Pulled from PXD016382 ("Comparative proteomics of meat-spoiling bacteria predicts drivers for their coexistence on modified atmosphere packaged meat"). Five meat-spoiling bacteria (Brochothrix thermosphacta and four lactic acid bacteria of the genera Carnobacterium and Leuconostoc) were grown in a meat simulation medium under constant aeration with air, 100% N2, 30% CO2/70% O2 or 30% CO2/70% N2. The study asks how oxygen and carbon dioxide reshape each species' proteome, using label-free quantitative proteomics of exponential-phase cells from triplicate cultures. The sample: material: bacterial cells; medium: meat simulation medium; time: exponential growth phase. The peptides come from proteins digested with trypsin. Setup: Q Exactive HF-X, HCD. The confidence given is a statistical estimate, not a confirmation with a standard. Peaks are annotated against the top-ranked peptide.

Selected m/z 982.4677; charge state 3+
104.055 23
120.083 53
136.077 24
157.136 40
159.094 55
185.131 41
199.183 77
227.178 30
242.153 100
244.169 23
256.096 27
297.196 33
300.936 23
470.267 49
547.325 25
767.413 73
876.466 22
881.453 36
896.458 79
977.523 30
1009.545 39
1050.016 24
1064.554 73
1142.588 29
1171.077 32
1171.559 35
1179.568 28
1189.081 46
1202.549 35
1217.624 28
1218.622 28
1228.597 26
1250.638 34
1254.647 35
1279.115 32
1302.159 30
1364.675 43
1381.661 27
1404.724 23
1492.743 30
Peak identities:
876.466 → y7
977.523 → y8
1064.554 → y9
1250.638 → y10
1364.675 → y11
1492.743 → y12
1050.016 → y18++
1171.077 → y21++
1228.597 → y22++
1279.115 → y23++
185.131 → b2
242.153 → b3
157.136 → a2
104.055 → M immonium
120.083 → F immonium
159.094 → W immonium
Proposed sequence: IAGM(+15.99)TDGGQSGAMFIQNWSTMQNDLKK (0.90)
Mods: oxidation on M4
Molecular formula: C124H197N35O42S3
Intensity explained: 43%
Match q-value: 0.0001
Residues the ladder does not order: I1-A2, G7-Q9, S10-I15, M21-K27